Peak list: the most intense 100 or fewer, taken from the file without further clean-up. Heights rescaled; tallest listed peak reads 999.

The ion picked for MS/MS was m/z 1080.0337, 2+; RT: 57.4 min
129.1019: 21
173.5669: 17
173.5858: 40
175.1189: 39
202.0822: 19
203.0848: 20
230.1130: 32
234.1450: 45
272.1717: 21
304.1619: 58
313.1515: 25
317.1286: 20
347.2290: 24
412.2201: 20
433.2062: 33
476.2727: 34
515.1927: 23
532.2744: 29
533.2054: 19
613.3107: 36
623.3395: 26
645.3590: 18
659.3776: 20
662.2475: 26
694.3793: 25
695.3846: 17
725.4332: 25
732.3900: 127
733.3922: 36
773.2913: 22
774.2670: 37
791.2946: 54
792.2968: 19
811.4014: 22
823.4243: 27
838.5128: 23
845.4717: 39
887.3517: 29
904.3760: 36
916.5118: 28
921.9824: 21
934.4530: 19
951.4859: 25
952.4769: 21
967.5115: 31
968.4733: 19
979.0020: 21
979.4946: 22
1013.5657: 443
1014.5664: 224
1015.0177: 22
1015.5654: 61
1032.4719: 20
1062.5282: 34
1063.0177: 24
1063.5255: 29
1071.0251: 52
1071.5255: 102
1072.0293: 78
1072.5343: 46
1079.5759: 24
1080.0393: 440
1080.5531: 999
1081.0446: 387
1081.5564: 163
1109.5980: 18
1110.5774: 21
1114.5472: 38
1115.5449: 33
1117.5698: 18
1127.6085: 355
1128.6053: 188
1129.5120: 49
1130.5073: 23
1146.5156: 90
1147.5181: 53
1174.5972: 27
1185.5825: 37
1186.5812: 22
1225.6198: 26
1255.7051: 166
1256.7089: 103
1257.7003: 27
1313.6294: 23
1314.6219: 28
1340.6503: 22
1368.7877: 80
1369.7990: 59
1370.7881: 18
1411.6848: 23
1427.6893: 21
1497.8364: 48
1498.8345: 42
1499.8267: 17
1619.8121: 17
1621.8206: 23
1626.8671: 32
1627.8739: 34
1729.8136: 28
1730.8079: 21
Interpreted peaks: 1013.5657 (y9), 1080.0393 (p++), 1127.6085 (y10), 1014.5664 (y9 isotope), 1128.6053 (y10 isotope), 1255.7051 (y11), 732.3900 (y6), 1256.7089 (y11 isotope), 1071.5255 (p-NH3++), 1146.5156 (b10), 1368.7877 (y12), 1072.0293 (p-NH3++ isotope), 1015.5654 (y9 2nd isotope), 1369.7990 (y12 isotope), 304.1619 (y2), 791.2946 (b7), 1147.5181 (b10 isotope), 1071.0251 (p-H2O++), 1497.8364 (y13), 1072.5343 (p-NH3++ 2nd isotope), 1498.8345 (y13 isotope), 175.1189 (y1), 845.4717 (y7), 774.2670 (b7-NH3), 733.3922 (y6 isotope), 904.3760 (b8), 1627.8739 (y14 isotope), 433.2062 (y3), 1626.8671 (y14), 887.3517 (b8-NH3), 532.2744 (y4), 916.5118 (y8), 662.2475 (b6), 515.1927 (b5-H2O), 921.9824 (y16++), 979.0020 (y17++), 1110.5774 (y10-NH3), 1427.6893 (b13), 317.1286 (b3), 203.0848 (b2), 1032.4719 (b9), 792.2968 (b7 isotope), 533.2054 (b5), 202.0822 (internal-NS), 1109.5980 (y10-H2O), 645.3590 (y5), 1499.8267 (y13 2nd isotope)
Candidate peptides:
1. MANSEEELKNPAISLVEER: 0.99
PTMs: none
Chemical formula: C90H151N25O34S
Matched intensity: 55%
Cleavages seen: 16 of 18
Source protein: Carbohydrate sulfotransferase 1 (Chst1, Q9EQC0)
Protein's organism: Mus musculus

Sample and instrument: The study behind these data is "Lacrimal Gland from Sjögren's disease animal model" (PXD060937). The sample is from Mus musculus. Experimental condition: material: lacrimal gland; strain: BALB/c; health: healthy control; time: 38 weeks of age; extract: urea lysate, S-Trap tryptic digest. Digestion enzyme: trypsin. Measured on Orbitrap Fusion ETD (HCD).